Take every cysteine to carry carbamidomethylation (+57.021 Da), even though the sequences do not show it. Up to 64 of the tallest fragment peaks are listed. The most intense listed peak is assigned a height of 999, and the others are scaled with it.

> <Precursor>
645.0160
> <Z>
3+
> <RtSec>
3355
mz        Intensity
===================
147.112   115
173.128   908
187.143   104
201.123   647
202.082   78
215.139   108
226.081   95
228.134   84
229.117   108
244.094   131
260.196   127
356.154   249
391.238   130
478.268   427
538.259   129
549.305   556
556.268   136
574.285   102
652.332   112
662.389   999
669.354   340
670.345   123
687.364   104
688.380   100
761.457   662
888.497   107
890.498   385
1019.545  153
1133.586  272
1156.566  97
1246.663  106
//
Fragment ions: 147.112 y1 +K | 260.196 y2 +L | 391.238 y3 +M | 478.268 y4 +S | 549.305 y5 +A | 662.389 y6 +L | 761.457 y7 +V | 890.498 y8 +E | 1019.545 y9 +E | 1133.586 y10 +N | 1246.663 y11 +I | 201.123 b2 +SL | 574.285 b6 | 687.364 b7 +I | 556.268 b6-H2O | 669.354 b7-H2O | 670.345 b7-NH3 | 173.128 a2 | 187.143 internal TI-CO | 202.082 internal SN | 215.139 internal TI | 226.081 internal NE-H2O | 228.134 internal IN | 229.117 internal EV | 244.094 internal NE
Best hit: SLSNATIINEEVLASMLK
Confidence: 0.99
Modified residues: none; Share of listed intensity explained: 90%; Cleavages seen: 13 of 17; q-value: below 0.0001; Protein's organism: Nezara viridula; Measured neutral mass: 1932.026 Da; Order not shown by the fragments: S1-L2, S3-T6

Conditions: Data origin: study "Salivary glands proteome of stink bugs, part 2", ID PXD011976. Source species: Nezara viridula. Sample details: material: salivary glands; sex and stage: mature female; extract: soluble protein extract, trypsin digest. Protein digestion was performed with trypsin. Which instrument? Q Exactive Plus.